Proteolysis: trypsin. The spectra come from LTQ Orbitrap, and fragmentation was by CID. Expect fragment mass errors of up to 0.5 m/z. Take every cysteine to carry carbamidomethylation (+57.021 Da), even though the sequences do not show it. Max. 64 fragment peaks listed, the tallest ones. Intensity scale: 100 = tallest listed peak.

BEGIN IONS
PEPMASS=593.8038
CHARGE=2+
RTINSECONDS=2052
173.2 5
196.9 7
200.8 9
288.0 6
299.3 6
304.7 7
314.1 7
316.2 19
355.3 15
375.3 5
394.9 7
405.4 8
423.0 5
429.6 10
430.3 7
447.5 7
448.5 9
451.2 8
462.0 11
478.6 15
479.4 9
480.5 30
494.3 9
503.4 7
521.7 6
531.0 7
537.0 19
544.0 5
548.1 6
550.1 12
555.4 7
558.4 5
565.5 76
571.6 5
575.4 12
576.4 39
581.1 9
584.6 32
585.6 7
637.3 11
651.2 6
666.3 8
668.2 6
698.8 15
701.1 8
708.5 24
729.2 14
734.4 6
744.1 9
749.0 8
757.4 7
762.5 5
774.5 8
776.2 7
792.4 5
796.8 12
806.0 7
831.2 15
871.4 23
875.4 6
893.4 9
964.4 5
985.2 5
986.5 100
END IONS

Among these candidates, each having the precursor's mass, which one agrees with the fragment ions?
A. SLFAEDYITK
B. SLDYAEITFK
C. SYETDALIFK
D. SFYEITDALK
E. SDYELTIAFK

Candidate B: SLDYAEITFK.

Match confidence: 0.99
Identified fragments: a_2 at 173.2, b_3 at 316.2, a_4 at 451.2, b_5 or y_9^2 at 550.1, parent-18^2 at 584.6, y_5 at 637.3, y_6 at 708.5, b_7-18 at 774.5, b_7 at 792.4, y_7 at 871.4, b_8-18 at 875.4, b_8 at 893.4, y_8 at 986.5